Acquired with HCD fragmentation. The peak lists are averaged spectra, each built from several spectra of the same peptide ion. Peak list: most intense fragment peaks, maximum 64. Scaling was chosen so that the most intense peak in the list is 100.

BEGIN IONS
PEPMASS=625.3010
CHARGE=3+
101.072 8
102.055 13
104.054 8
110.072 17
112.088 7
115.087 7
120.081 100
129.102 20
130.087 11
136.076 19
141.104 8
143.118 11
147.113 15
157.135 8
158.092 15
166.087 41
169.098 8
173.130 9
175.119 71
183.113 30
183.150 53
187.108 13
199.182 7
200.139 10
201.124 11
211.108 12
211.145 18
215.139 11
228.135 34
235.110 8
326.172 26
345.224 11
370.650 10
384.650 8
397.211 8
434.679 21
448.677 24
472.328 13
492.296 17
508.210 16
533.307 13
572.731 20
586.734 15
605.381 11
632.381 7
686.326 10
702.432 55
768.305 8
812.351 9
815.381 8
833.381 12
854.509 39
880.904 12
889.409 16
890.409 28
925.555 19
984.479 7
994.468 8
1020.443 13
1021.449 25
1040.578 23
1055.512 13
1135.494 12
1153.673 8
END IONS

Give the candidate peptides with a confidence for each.
LNEFPEQFEPLFGLR and a potassium ion in place of a proton (+37.956 Da), position not fixed by the fragments (0.99)

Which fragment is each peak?
120.081: immonium F
175.119: y(1)
702.432: y(6)
228.135: b(2)
492.296: y(4)
158.092: y(1)-NH3
102.055: immonium E
880.904: y(14)++
211.108: b(2)-NH3
605.381: y(5)
345.224: y(3)
200.139: a(2)
815.381: y(13)-NH3++
768.305: b(6)
101.072: immonium Q
112.088: immonium R-NH3

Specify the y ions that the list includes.
y1, y3, y4, y5, y6 and y14.

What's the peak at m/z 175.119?
At m/z 175.119 the ion is y(1), which denotes the last residue (R), charge 1+.

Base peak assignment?
That's immonium F at m/z 120.081, in other words the immonium ion of phenylalanine.